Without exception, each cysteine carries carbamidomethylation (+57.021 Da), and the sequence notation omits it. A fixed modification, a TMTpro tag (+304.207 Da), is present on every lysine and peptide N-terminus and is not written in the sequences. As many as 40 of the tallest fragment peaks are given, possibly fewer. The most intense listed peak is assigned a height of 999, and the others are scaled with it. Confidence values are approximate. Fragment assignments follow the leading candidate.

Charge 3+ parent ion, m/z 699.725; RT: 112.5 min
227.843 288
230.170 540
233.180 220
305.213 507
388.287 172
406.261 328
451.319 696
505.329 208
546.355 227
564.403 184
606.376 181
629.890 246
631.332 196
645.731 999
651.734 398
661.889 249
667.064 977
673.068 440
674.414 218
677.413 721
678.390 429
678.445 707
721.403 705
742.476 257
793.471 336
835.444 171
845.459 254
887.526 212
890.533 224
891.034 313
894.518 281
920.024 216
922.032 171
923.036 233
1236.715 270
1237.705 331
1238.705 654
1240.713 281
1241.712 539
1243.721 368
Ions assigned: y1 +K 451.32; y3 +PE 677.41; b3 +AGL 546.36; b4 +Q 674.41; b6-NH3 1236.72; b7-H3PO4²⁺ 661.89; prec-H3PO4³⁺ 667.06; prec-CH4SO³⁺ 678.39; whole tag 305.21
Candidate sequences: {"AGLQM(+15.99)KS(+79.97)PEK": 0.90}
Elemental formula: C70[13C]21H157N16[15N]6O28PS
Monoisotopic mass: 2096.1523 Da
Intensity explained: 29%
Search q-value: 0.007
Species: Homo sapiens
Precursor neutral mass: 2096.153 Da
Order not fixed by the main ion series: A1-L3, M5-S7, P8-E9

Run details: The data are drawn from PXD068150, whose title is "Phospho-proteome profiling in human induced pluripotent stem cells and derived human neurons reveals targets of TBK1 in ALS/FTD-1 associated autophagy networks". The origin of the sample is Homo sapiens. Sample conditions: method: TMTpro 18-plex, Orbitrap HCD MS2. The digestion used trypsin. Dissociation method: HCD.